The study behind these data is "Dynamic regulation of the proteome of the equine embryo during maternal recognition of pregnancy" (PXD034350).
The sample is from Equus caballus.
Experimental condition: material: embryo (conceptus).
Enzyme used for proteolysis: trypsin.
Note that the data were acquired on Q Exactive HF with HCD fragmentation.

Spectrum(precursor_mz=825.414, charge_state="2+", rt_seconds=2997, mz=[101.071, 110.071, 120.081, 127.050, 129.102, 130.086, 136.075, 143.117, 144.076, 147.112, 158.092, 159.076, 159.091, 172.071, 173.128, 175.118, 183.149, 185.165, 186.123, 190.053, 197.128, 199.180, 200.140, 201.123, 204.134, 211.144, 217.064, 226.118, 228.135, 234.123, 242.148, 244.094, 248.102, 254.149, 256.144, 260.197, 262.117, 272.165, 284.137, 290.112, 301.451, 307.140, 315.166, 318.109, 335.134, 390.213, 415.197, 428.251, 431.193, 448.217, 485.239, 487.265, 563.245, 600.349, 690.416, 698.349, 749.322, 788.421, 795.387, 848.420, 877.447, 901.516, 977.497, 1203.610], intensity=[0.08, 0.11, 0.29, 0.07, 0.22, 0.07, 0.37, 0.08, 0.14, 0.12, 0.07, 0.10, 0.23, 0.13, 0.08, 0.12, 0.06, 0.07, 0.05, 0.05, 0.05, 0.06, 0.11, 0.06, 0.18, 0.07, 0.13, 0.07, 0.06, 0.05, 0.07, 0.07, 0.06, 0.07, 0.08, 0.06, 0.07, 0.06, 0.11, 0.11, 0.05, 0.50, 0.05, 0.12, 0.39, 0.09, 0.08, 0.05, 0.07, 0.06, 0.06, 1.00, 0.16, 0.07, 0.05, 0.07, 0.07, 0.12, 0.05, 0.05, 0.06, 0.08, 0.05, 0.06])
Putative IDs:
1. (cam)-NYLDWLTSIPWGK | 90%
Mods: carbamidomethylation on the N-terminus | Explained intensity: 63% | Backbone bonds with an ion: 11 of 12 | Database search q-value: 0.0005 | Source protein: Lon protease homolog, mitochondrial (LONP1, F7CA98) | Protein positions: 460-472
Matched peaks: 129.102 (y1-H2O), 130.086 (y1-NH3), 136.075 (Imm-Y), 144.076 (a1), 147.112 (y1), 159.091 (Imm-W), 172.071 (b1), 173.128 (SI-CO internal), 183.149 (IP-CO internal), 186.123 (y2-H2O), 201.123 (SI internal), 204.134 (y2), 211.144 (IP internal), 256.144 (PW-CO internal), 284.137 (PW internal), 307.140 (a2), 318.109 (b2-NH3), 335.134 (b2), 390.213 (y3), 415.197 (LDW internal), 431.193 (b3-NH3), 448.217 (b3), 487.265 (y4), 563.245 (b4), 600.349 (y5), 749.322 (b5), 788.421 (y7), 901.516 (y8)